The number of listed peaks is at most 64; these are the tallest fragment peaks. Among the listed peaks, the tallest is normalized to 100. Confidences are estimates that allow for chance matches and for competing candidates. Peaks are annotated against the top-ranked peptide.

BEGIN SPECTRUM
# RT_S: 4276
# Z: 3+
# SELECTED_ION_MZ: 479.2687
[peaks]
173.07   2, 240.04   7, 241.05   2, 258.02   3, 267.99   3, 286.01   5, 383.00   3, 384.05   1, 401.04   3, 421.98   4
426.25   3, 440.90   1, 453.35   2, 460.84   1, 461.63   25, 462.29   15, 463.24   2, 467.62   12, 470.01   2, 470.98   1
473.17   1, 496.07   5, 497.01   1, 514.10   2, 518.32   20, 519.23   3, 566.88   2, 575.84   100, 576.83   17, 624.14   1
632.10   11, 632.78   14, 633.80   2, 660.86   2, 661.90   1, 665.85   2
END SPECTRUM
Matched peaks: 426.25 y7(2+), 461.63 y8(2+) +A, 575.84 y10(2+) +DI, 632.78 y11(2+) +L, 421.98 y11(3+), 660.86 y12(2+) +G, 286.01 b3 +DGL, 401.04 b4 +D, 267.99 b3-18, 496.07 b5-18, 258.02 a3, 518.32 y9(2+) or b10-18(2+), 497.01 b5-18 13C
Possible peptides:
  DGLDIANLLQHVK (0.99)
Precursor mass error: +0.8 ppm | Explained intensity: 67% | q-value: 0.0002 | Order not shown by the fragments: N7-K13

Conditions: Proteins were subjected to digestion with trypsin. Peptide fragmentation: CID. The fragment scans are low resolution (about ±0.5 m/z).